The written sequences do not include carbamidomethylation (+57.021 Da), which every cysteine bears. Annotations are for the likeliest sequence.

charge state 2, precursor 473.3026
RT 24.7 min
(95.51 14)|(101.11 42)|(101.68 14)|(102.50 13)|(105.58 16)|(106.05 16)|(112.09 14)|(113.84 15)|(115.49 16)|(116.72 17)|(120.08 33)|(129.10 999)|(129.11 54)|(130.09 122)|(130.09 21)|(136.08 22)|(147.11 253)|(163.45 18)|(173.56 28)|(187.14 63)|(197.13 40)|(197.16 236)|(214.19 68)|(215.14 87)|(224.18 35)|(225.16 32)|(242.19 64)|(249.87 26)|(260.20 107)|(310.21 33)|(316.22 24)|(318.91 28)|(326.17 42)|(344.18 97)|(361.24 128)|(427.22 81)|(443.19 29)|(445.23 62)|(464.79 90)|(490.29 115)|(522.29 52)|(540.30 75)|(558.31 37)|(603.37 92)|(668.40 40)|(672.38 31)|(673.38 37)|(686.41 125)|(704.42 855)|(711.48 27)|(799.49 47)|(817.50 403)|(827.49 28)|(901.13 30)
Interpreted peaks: y1 +K at 147.11 | y2 +L at 260.20 | y3 +T at 361.24 | y4 +E at 490.29 | y5 +L at 603.37 | y6 +T at 704.42 | y7 +I at 817.50 | b2 +KI at 242.19 | b6 at 686.41 | b7 +L at 799.49 | y1-H2O at 129.10 | y1-NH3 at 130.09 | b2-H2O at 224.18 | b2-NH3 at 225.16 | b6-H2O at 668.40 | a1 at 101.11 | a2 at 214.19 | precursor-NH3++ at 464.79 | int. IT-CO at 187.14 | int. IT-H2O at 197.13 | int. IT at 215.14 | int. TLE-H2O at 326.17 | int. TLE at 344.18 | int. TLET at 445.23
Call: KITLETLK
Match probability: 99%
Lower-ranked matches: none close
PTMs: none | Mass error: +0.0 ppm | Cleavages seen: 7 of 7 | From protein: 5'-nucleotidase SurE (surE, A5FK02) | Taxon: Flavobacterium johnsoniae | Neutral mass: 944.591 Da

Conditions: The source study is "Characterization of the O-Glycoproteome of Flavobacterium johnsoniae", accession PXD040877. Taxon: Flavobacterium johnsoniae UW101. Sample conditions: strain: UW101; extract: SDS-PAGE gel bands, trypsin digest. Digestion protease: trypsin. Instrument: Orbitrap Fusion Lumos.